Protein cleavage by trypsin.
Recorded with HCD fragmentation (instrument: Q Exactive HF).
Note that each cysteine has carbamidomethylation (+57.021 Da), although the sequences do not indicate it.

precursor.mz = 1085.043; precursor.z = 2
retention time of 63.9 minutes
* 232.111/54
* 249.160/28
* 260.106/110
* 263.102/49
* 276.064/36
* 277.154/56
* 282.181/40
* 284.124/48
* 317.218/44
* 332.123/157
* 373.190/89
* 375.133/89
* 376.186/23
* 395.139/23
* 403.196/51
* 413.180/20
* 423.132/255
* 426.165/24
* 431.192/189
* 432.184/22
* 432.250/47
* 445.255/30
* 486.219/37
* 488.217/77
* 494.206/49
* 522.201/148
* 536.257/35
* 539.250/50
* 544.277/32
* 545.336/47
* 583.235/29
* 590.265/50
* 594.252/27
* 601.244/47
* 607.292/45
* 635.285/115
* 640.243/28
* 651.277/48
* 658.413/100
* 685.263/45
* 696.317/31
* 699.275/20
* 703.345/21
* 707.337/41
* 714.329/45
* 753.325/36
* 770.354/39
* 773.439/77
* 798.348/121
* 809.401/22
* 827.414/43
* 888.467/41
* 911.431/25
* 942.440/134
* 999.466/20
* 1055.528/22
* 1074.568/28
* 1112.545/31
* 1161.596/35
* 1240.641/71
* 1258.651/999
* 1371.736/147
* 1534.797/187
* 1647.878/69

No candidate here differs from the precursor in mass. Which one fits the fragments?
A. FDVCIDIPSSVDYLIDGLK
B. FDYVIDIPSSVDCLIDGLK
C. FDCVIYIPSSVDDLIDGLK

Best fit: C

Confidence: confident, 99%
Marked peaks:
1258.651: y12
423.132: b3
1534.797: y14
522.201: b4
1371.736: y13
798.348: b6
635.285: b5
260.106: internal-CV
658.413: y6
373.190: internal-CVI
375.133: internal-DCV
488.217: internal-DCVI
773.439: y7
1240.641: y12-H2O
1647.878: y15
277.154: internal-IY
232.111: internal-CV-CO
494.206: a4
263.102: b2
601.244: internal-PSSVDD
607.292: a5
317.218: y3
888.467: y8
770.354: a6
486.219: internal-PSSVD
276.064: internal-DC
1161.596: y11
1074.568: y10
249.160: internal-IY-CO
911.431: b7
395.139: a3